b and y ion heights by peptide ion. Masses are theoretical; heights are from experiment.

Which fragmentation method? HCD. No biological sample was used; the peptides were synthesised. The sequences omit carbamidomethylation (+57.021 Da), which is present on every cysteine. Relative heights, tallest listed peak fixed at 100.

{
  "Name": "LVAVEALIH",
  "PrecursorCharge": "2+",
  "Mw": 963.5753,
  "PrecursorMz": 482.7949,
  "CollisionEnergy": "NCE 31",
  "msms": [[156.077, 88, "y1"], [213.160, 71, "b2"], [269.161, 59, "y2"], [284.197, 41, "b3"], [382.245, 20, "y3"], [453.282, 27, "y4"], [582.325, 46, "y5"], [681.393, 26, "y6"], [752.430, 100, "y7"]]
}

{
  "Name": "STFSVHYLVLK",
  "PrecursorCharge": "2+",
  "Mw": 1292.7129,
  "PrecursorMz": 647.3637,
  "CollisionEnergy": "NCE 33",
  "msms": [[147.113, 100, "y1"], [189.087, 58, "b2"], [260.197, 85, "y2"], [336.155, 15, "b3"], [359.265, 30, "y3"], [386.739, 21, "y6++"], [472.349, 31, "y4"], [479.790, 32, "y8++"], [553.324, 65, "y9++"], [603.848, 17, "y10++"], [635.413, 56, "y5"], [659.315, 40, "b6"], [772.472, 100, "y6"], [822.378, 40, "b7"], [871.540, 37, "y7"], [935.462, 50, "b8"], [958.572, 88, "y8"], [1034.531, 52, "b9"], [1105.641, 53, "y9"]]
}

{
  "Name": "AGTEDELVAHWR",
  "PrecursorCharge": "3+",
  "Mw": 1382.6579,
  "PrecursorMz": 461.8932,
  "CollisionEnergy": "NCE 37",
  "msms": [[129.066, 11, "b2"], [175.119, 25, "y1"], [230.114, 4, "b3"], [249.632, 20, "y3++"], [285.151, 11, "y4++"], [334.685, 9, "y5++"], [359.156, 2, "b4"], [361.198, 37, "y2"], [391.227, 5, "y6++"], [455.748, 3, "y7++"], [498.257, 42, "y3"], [513.262, 4, "y8++"], [569.294, 100, "y4"], [577.783, 1, "y9++"], [668.363, 54, "y5"], [781.447, 21, "y6"], [910.489, 8, "y7"], [1025.516, 10, "y8"], [1154.559, 2, "y9"]]
}

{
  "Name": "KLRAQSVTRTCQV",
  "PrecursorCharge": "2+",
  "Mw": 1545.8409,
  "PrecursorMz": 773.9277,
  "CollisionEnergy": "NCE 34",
  "msms": [[246.145, 19, "y2"], [398.287, 44, "b3"], [406.175, 19, "y3"], [469.325, 12, "b4"], [520.820, 44, "b9++"], [571.344, 19, "b10++"], [597.383, 12, "b5"], [651.359, 38, "b11++"], [653.338, 44, "y11++"], [663.324, 12, "y5"], [709.880, 31, "y12++"], [715.388, 44, "b12++"], [764.372, 38, "y6"], [783.484, 38, "b7"], [863.440, 19, "y7"], [884.531, 19, "b8"], [950.472, 44, "y8"], [1078.531, 31, "y9"], [1149.568, 100, "y10"]]
}

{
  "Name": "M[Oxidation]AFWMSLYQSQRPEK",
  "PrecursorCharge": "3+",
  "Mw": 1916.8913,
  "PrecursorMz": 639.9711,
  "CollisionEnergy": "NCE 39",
  "msms": [[147.113, 64, "y1"], [187.108, 6, "y3++"], [219.080, 57, "b2"], [276.155, 6, "y2"], [366.148, 38, "b3"], [373.208, 31, "y3"], [518.265, 15, "y8++"], [529.309, 20, "y4"], [618.323, 17, "y10++"], [657.368, 22, "y5"], [683.843, 7, "y11++"], [744.400, 100, "y6"], [872.458, 68, "y7"], [1035.522, 75, "y8"], [1148.606, 18, "y9"], [1235.638, 49, "y10"], [1366.678, 17, "y11"]]
}